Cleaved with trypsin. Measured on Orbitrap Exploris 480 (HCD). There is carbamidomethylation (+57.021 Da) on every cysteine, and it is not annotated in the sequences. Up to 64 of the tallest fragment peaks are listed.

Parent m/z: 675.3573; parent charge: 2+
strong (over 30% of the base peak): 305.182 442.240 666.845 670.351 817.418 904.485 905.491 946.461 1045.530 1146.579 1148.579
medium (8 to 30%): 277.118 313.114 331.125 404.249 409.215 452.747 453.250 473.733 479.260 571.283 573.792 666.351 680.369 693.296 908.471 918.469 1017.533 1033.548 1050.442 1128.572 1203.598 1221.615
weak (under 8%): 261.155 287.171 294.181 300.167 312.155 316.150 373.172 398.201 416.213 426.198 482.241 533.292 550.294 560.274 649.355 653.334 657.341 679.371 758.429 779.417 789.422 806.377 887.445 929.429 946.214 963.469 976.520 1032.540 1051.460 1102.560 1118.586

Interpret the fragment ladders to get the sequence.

At charge 2+, a precursor m/z of 675.3573 gives a neutral mass of 1348.700 Da.

y series, C-terminal end first, starting from the mass of water plus a proton (19.018):
y 305.182: +286.164 = a stretch of undetermined residues
y 404.249: +99.067 = V
y 533.292: +129.043 = E
y 908.471: +375.179 = a stretch of undetermined residues
The last y ion falls 441.24 short of MH+, which corresponds to a stretch of undetermined residues

Stepping through the b ions from the N-terminus, beginning from a proton (1.007):
b 442.240: +441.233 = a stretch of undetermined residues
b 571.283: +129.043 = E
b 670.351: +99.068 = V
b 817.418: +147.067 = F
b 946.461: +129.043 = E
b 1045.530: +99.069 = V
b 1146.579: +101.049 = T
b 1203.598: +57.019 = G
Gap between the last b ion and the whole peptide (MH+, less water): 128.10 = K

These singly charged ions give only part of the sequence: <441.233>EVFEVTGK.

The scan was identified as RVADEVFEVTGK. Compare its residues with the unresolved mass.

- RVAD: calculated 441.234, observed 441.233
Total: 1348.699 Da calculated, 1348.700 Da from the precursor.

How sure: 0.99
Matched peaks: 277.12 [FE internal], 287.17 [y3-H2O+], 305.18 [y3+], 404.25 [y4+], 409.22 [b7++], 442.24 [b4+], 473.73 [b8++], 533.29 [y5+], 571.28 [b5+], 573.79 [b10++], 666.35 [prec-H2O++], 666.85 [prec-NH3++], 670.35 [b6+], 789.42 [a7+], 817.42 [b7+], 908.47 [y8+], 918.47 [a8+], 929.43 [b8-NH3+], 946.46 [b8+], 1017.53 [a9+], 1045.53 [b9+], 1118.59 [a10+], 1128.57 [b10-H2O+], 1146.58 [b10+], 1203.60 [b11+]
Likely interfering peptide: SIDGAPQSLGQFK/2 at m/z 674.35, with 294.18 [y2+], 316.15 [b3+], 373.17 [b4+], 479.26 [y4+], 904.49 [y8+], 1032.54 [y10+]